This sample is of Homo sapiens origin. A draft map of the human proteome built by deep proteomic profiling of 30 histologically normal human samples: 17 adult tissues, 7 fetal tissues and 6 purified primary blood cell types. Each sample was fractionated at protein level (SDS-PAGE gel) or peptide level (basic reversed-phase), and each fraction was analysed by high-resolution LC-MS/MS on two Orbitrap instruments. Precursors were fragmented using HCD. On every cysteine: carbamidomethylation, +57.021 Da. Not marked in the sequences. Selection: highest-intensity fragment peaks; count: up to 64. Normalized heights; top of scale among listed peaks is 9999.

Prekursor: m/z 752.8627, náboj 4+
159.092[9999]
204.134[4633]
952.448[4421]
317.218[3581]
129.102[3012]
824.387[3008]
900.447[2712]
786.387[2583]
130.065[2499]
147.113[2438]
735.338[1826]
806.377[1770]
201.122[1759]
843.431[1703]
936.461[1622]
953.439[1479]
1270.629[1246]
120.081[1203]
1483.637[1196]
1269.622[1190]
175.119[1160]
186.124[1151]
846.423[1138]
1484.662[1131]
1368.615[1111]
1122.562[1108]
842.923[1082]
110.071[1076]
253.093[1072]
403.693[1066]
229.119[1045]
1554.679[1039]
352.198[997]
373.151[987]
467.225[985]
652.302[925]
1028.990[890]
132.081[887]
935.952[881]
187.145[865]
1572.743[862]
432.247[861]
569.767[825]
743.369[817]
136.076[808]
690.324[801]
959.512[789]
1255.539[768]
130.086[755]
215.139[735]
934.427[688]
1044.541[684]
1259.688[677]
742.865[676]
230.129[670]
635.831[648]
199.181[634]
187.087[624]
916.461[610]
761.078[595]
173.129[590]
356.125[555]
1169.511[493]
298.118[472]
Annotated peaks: 147.113 -> y1 +K, 204.134 -> y2 +G, 317.218 -> y3 +I, 432.247 -> y4 +D, 690.324 -> y6 +EE, 846.423 -> y7 +R, 959.512 -> y8 +L, 1122.562 -> y9 +Y, 742.865 -> y12²⁺ +SQF, 786.387 -> y13²⁺ +S, 842.923 -> y14²⁺ +L, 900.447 -> y15²⁺ +D, 935.952 -> y16²⁺ +A, 1028.990 -> y17²⁺ +W, 215.139 -> b2 +TL, 352.198 -> b3 +H, 467.225 -> b4 +D, 652.302 -> b6 +QG, 824.387 -> b8 +TA, 952.448 -> b9 +Q, 569.767 -> b10²⁺ +W, 806.377 -> b15²⁺, 129.102 -> y1-H2O, 130.086 -> y1-NH3, 186.124 -> y2-H2O, 735.338 -> b7-H2O, 403.693 -> b8-H2O²⁺, 934.427 -> b9-H2O, 187.145 -> a2, 173.129 -> int. LS-CO, 201.122 -> int. LS, 229.119 -> int. DL, 253.093 -> int. HD, 373.151 -> int. WAD, 110.071 -> immonium H, 120.081 -> immonium F, 136.076 -> immonium Y, 159.092 -> immonium W, 743.369 -> y12²⁺ isotope, 843.431 -> y14²⁺ isotope, 936.461 -> y16²⁺ isotope
Proposed peptide: TLHDQGTAQWADLSSQFYLREEDIGK - confident, 99%
Elemental formula: C132H198N36O45 | Calculated monoisotopic mass: 3007.4312 Da | Mass error: -3.1 ppm | Matched intensity: 77% | Cleavages seen: 20 of 25 | Source protein: Ubiquitin-like modifier-activating enzyme 1 (UBA1, P22314) | Organism: Homo sapiens | Precursor neutral mass: 3007.422 Da | Order taken from the database: T1-L2, Q5-G6, T7-A8, Q16-F17